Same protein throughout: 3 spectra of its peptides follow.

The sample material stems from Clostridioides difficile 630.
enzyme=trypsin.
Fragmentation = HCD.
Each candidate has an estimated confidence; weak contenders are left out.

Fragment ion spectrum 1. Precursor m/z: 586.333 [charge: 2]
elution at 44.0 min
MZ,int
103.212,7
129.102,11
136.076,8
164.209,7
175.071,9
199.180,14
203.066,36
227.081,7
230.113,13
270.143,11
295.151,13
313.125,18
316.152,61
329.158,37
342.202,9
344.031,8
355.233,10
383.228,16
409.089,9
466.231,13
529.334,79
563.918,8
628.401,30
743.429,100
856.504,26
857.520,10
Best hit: SDLIDVPTAIK
How sure: confident
Peak annotations:
mz,ion
743.429,y7
529.334,y5
316.152,b3
203.066,b2
628.401,y6
856.504,y8
383.228,int. PTAI
270.143,int. PTA
129.102,y1-H2O
175.071,a2
342.202,int. DLI

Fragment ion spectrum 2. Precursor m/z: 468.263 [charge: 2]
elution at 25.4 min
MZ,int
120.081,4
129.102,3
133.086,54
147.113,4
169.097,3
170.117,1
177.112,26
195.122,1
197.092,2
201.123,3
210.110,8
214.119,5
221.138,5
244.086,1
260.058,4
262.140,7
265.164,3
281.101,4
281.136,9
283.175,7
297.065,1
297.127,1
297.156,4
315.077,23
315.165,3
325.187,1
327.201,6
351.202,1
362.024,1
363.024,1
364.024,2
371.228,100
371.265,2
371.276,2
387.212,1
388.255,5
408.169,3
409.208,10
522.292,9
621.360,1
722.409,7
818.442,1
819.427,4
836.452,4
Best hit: VNTVIFDK
How sure: confident
Peak annotations:
mz,ion
409.208,y3
522.292,y4
722.409,y6
262.140,y2
214.119,b2
147.113,y1
836.452,y7
297.156,b3-H2O
120.081,imm F
819.427,y7-NH3
315.165,b3
129.102,y1-H2O
197.092,b2-NH3
621.360,y5
818.442,y7-H2O

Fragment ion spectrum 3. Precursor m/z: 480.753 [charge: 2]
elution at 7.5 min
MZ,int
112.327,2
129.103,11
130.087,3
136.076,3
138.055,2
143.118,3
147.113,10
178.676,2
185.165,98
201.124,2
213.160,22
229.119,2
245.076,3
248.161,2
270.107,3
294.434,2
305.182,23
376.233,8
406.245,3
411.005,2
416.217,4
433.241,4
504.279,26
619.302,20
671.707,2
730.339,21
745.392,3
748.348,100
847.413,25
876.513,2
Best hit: LVEDAQGTK
How sure: confident
Peak annotations:
mz,ion
748.348,y7
185.165,a2
504.279,y5
847.413,y8
305.182,y3
213.160,b2
730.339,y7-H2O
619.302,y6
129.103,y1-H2O
147.113,y1
433.241,y4
416.217,y4-NH3
130.087,y1-NH3
245.076,int. ED
201.124,int. VE-CO
248.161,y2
229.119,int. VE

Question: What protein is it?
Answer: Copper-exporting P-type ATPase (CD630_21150, Q185Q4).

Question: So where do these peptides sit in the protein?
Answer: LVEDAQGTK (414-422), VNTVIFDK (512-519), SDLIDVPTAIK (752-762).

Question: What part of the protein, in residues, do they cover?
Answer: 28 of 833 amino acid residues (3%).